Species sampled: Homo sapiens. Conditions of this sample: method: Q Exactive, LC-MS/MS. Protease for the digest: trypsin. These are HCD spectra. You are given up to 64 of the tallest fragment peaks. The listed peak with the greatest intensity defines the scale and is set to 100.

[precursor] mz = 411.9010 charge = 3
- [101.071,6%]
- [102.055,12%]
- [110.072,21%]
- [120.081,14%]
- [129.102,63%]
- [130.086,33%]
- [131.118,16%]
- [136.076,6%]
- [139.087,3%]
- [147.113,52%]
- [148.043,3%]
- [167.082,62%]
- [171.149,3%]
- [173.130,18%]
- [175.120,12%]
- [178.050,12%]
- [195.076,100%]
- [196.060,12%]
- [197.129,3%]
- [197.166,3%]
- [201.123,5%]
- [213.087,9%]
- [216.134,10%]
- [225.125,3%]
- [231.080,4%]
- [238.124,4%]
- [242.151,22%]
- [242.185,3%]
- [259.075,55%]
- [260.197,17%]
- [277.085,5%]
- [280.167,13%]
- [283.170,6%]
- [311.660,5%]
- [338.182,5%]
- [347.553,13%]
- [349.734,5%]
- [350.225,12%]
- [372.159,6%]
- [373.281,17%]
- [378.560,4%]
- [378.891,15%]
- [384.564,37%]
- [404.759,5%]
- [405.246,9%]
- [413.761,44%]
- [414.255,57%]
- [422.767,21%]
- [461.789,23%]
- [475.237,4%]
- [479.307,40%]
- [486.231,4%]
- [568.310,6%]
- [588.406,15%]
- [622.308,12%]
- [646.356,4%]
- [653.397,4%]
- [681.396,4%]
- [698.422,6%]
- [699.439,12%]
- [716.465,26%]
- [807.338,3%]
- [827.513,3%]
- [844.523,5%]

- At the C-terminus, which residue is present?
  Residue: lysine (K).

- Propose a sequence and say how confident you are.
  EM[+15.9949]LQQSKILK
Confidence: very strong

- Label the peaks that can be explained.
  y1-H2O = 129.10 | y7-NH3++ = 414.26 | b2-H2O = 259.08 | y1 = 147.11 | y7-H2O++ = 413.76 | y8++ = 479.31 | y1-NH3 = 130.09 | y6 = 716.47 | int(LQ) = 242.15 | y7++ = 422.77 | y3 = 373.28 | y2 = 260.20 | y5 = 588.41 | a1 = 102.06 | y6-NH3 = 699.44 | y6-NH3++ = 350.23 | int(SK) = 216.13 | b2-CH4SO = 213.09 | imm(Q) = 101.07 | b3-H2O = 372.16 | y7 = 844.52 | b2 = 277.09 | y6-H2O++ = 349.73 | y2-H2O = 242.19

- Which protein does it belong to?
  Heat shock protein HSP 90-alpha (HSP90AA1, P07900), residues 401 to 410; it is shared, with other genes numbering 2.